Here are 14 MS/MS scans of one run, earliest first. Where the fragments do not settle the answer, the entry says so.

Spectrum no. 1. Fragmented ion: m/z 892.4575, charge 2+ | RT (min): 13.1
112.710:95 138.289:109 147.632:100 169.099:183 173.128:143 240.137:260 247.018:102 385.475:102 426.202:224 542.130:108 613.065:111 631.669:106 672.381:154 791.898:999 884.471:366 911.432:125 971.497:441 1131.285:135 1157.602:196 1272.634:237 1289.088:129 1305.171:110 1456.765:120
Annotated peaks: internal-PA (169.099), a2 (173.128), internal-PAA (240.137), internal-PAAAD (426.202), y6 (672.381), y16++ (791.898), y8 (884.471), y9 (971.497), y11 (1157.602), y12 (1272.634)
Matches:
- TVPAAADSVSPDSQRPGK selected as M+1 (0.90)
Theoretical neutral mass: 1781.8908 Da | Bonds covered: 6 of 17

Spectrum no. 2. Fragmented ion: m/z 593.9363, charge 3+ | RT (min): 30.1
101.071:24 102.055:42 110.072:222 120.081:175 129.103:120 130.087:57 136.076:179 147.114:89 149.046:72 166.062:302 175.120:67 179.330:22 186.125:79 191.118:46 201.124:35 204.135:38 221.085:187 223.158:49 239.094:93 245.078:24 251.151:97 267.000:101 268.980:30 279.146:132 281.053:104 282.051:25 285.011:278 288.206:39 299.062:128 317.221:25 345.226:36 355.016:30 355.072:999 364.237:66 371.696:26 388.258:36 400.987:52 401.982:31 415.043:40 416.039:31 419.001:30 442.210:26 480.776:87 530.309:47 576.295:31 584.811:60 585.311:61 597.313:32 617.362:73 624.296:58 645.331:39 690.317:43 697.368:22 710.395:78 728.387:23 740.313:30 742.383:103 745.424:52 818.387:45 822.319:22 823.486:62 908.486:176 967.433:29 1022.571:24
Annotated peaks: Q immonium (101.071), a1 (102.055), Y immonium (136.076), y1 (175.120), b2 (245.078), y6++ (371.696), y4 (530.309), y5 (645.331), y6 (742.383), b7 (822.319)
Matches:
- EDIYDGETNPDLQNR selected as M+1 (0.80)

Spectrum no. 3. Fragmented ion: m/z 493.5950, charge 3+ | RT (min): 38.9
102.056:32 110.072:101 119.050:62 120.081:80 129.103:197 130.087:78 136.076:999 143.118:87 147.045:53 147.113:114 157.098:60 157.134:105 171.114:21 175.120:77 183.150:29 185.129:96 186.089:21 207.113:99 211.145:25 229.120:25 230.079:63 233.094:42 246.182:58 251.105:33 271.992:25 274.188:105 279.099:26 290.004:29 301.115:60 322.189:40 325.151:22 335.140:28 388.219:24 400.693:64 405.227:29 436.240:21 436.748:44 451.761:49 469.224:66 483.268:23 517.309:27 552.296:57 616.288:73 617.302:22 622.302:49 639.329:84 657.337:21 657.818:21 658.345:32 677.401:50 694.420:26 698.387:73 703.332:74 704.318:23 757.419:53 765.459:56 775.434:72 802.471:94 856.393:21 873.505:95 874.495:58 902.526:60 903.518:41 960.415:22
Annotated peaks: H immonium (110.072), y1-H2O (129.103), y1-NH3 (130.087), Y immonium (136.076), y1 (147.113), y2 (246.182), a2 (251.105), b2 (279.099), internal-N[Deamidated]NA (301.115), internal-AIH (322.189), y8++ (451.761), b11++ (617.302), b12-H2O++ (657.818), y12++ (658.345), y6 (694.420), y7 (765.459), b8 (856.393), y8 (902.526)
Matches:
- YN[Deamidated]NAIHAAYTIVK (0.95)
Theoretical neutral mass: 1477.7565 Da | Bonds covered: 8 of 12

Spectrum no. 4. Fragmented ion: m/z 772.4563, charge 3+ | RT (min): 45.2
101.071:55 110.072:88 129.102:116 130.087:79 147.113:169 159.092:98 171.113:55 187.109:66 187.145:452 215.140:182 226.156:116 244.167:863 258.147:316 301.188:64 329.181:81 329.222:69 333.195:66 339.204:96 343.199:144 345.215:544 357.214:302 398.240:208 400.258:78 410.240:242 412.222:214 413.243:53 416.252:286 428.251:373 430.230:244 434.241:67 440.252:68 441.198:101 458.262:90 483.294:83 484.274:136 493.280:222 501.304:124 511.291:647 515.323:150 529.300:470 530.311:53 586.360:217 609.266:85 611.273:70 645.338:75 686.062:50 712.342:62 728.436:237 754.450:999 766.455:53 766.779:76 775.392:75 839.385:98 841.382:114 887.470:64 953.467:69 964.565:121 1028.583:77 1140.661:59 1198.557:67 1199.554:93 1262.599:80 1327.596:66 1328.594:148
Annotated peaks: Q immonium (101.071), H immonium (110.072), y1-H2O (129.102), y1-NH3 (130.087), y1 (147.113), y3++ (187.145), b8-NH3++ (410.240), precursor-NH3+++ (766.455), b9 (964.565), y9 (1140.661)
Matches:
- VRIPIEAGQPLHETRPFLIK selected as M+1 (0.35)

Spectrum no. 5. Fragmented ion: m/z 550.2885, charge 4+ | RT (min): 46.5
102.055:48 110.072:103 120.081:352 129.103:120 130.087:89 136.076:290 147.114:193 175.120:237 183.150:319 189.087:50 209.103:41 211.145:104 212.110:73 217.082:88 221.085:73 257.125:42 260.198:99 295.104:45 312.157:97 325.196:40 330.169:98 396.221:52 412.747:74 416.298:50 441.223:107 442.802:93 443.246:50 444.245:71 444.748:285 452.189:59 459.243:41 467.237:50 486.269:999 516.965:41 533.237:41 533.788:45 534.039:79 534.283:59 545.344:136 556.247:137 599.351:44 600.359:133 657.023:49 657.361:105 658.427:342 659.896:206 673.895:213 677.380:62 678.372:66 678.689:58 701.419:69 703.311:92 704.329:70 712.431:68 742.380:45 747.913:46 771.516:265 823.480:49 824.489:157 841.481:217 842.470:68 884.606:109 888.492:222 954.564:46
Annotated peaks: E immonium (102.055), H immonium (110.072), F immonium (120.081), Y immonium (136.076), y1 (175.120), y3-H2O++ (212.110), y3 (441.223), b3 (467.237), precursor-CH4SO++++ (533.788), precursor-CH4SO++++ isotope (534.039), y4 (556.247), b10++ (600.359), b11++ (673.895), b5 (677.380), y5 (703.311)
Matches:
- YFRPIIVRPGFM[Oxidation]FDEHR selected as M+2 (0.99)
Theoretical neutral mass: 2195.1098 Da | Bonds covered: 8 of 16

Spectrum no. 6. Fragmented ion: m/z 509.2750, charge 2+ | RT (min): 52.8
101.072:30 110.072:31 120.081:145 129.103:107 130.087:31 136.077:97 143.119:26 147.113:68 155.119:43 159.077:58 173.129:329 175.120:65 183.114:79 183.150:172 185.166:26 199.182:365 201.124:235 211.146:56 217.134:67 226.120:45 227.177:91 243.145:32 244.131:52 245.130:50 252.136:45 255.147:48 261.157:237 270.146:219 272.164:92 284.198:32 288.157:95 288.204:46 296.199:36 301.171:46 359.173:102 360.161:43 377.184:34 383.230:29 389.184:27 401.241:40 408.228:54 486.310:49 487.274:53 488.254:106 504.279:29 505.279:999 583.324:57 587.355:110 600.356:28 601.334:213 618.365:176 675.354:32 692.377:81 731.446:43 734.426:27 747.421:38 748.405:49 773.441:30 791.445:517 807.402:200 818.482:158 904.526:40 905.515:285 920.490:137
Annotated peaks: Q immonium (101.072), F immonium (120.081), y1 (175.120), a2 (183.150), b2 (211.146), y2 (288.204), y5-NH3 (675.354), y5 (692.377), y6 (807.402), y7 (920.490)
Matches:
- PLDQFEIR (0.80)

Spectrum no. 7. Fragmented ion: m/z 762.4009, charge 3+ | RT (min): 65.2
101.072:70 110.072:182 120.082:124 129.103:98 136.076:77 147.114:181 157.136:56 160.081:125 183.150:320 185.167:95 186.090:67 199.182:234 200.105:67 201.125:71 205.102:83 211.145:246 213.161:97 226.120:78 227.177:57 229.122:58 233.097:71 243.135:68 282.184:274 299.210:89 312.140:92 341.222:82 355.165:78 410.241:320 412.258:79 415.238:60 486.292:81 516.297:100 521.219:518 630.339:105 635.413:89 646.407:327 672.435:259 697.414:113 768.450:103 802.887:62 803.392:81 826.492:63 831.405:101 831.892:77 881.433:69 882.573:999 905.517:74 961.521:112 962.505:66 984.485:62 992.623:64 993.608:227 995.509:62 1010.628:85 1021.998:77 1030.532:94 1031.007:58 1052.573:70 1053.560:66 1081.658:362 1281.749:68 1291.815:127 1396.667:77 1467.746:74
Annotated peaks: H immonium (110.072), F immonium (120.082), Y immonium (136.076), a2 (199.182), b2 (227.177), b3 (341.222), b4 (412.258), y5 (697.414), y6 (768.450), y14++ (802.887), y14++ isotope (803.392), y15++ (831.405), y7 (905.517), y8 (1052.573), y12 (1396.667)
Matches:
- LINAIVGHAGDGN[Deamidated]FHAFIVYR (0.85)
Theoretical neutral mass: 2284.1753 Da | Bonds covered: 10 of 20

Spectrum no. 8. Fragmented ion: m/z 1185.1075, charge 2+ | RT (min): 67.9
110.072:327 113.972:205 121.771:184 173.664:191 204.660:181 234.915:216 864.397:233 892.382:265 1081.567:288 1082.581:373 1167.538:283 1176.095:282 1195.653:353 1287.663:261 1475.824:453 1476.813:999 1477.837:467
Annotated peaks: H immonium (110.072), b7 (892.382), y10 (1081.567), y14 (1475.824)
Matches:
- EYLSDFHPAIIGLTGTYDQVK selected as M+2 (0.60)

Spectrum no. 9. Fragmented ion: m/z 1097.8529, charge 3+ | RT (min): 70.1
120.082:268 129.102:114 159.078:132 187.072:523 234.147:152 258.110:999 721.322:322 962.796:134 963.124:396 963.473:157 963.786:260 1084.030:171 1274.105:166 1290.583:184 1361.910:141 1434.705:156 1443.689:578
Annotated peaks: F immonium (120.082), y1-H2O (129.102), a2 (159.078), b2 (187.072), y2 (234.147), b3 (258.110), internal-PLEDEH (721.322), y22++ (1274.105), y25++ (1443.689)
Matches:
- DAAFPLEDEHPFYILIETSGSNKDHDDSK selected as M+1 (0.60)

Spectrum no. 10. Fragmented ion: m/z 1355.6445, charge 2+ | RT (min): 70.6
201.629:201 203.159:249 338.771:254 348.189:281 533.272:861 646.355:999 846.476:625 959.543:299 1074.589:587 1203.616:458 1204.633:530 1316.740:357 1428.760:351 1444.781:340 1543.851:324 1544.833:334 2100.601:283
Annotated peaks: y3 (348.189), y5 (533.272), y6 (646.355), y8 (846.476), y9 (959.543), y10 (1074.589), y11 (1203.616), y12 (1316.740), y13 (1444.781), y14 (1543.851)
Matches:
- LSNEDADEYEVQLEDITVLNASNK selected as M+1 (0.70)
- LSN[Deamidated]EDADEYEVQLEDITVLNASNK (0.15)
The 1 Da shift has two readings: isotope or deamidation.

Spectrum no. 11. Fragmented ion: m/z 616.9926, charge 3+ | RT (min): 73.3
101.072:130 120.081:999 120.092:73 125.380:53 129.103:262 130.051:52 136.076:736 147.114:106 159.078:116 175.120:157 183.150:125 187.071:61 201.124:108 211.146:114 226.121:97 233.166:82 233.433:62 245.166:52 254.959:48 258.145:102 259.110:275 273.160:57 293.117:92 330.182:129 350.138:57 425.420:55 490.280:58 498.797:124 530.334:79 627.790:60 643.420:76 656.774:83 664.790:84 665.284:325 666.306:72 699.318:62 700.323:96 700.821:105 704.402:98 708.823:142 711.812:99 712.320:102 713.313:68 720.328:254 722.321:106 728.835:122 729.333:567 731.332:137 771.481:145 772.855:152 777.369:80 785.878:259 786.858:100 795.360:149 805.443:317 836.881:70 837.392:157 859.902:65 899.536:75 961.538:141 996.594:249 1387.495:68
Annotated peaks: Q immonium (101.072), Y immonium (136.076), a2 (159.078), y1 (175.120), b2 (187.071), b3 (350.138), y8-NH3++ (490.280), y8++ (498.797), y4 (530.334), y5 (643.420), y6 (771.481), y7 (899.536), y8 (996.594)
Matches:
- DAYEPLYPQQLEILR selected as M+1 (0.98)
Theoretical neutral mass: 1846.9465 Da | Bonds covered: 8 of 14

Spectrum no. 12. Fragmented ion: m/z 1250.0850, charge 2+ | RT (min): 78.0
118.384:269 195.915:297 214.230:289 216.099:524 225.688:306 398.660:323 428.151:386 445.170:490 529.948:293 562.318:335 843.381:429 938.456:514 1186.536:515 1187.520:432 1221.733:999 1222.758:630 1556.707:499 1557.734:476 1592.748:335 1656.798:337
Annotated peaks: b2 (216.099), b4-NH3 (428.151), b4 (445.170), y5 (562.318), b8 (843.381), y9 (938.456), y11 (1186.536), y14 (1556.707)
Matches:
- SQNDVDALVEQLTM[Oxidation]SSSDSQSIK selected as M+1 (0.90)
Theoretical neutral mass: 2497.1490 Da | Bonds covered: 7 of 22

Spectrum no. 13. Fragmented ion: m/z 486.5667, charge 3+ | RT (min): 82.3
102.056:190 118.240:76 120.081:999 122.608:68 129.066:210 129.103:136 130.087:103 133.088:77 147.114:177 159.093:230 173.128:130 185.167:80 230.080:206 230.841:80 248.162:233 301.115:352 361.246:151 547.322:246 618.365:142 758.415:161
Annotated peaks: E immonium (102.056), F immonium (120.081), y1-H2O (129.103), y1-NH3 (130.087), y1 (147.114), W immonium (159.093), b2 (230.080), y2 (248.162), b3 (301.115), y3 (361.246), y4 (547.322), y5 (618.365)
Matches:
- NDAFEDFAWLTK selected as M+1 (0.99)
Theoretical neutral mass: 1455.6670 Da | Bonds covered: 7 of 11

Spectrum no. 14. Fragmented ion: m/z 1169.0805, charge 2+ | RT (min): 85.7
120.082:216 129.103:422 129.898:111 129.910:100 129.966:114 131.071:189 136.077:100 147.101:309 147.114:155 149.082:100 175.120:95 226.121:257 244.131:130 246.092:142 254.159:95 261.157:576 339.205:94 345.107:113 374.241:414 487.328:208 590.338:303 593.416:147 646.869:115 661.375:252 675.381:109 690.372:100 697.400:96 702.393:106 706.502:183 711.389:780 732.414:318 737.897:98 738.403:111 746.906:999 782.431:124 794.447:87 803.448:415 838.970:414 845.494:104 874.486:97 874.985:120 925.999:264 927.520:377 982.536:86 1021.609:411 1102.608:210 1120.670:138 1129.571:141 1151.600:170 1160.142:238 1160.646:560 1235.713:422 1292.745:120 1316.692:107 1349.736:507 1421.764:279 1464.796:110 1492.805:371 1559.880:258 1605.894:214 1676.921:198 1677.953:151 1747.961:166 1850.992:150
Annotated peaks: F immonium (120.082), y1-H2O (129.103), y1 (147.114), y12++ (675.381), y8 (927.520), y12 (1349.736), y14 (1559.880)
Matches:
- DN[Deamidated]DFADVPIPPIDPQELEALK (0.30)
- DNDFADVPIPPIDPQELEALK selected as M+1 (0.20)
The 1 Da shift has two readings: isotope or deamidation.

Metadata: Organism(s): Saccharomyces cerevisiae. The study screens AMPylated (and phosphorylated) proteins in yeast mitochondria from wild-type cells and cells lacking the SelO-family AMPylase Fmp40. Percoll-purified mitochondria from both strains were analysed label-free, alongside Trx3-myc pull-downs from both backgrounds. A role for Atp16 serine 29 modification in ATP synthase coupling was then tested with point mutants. Recorded for this sample: material: mitochondria; genotype: fmp40 deletion; method: Orbitrap Exploris 480, DDA positive mode. The digesting enzyme was trypsin. Fragmentation was done with HCD.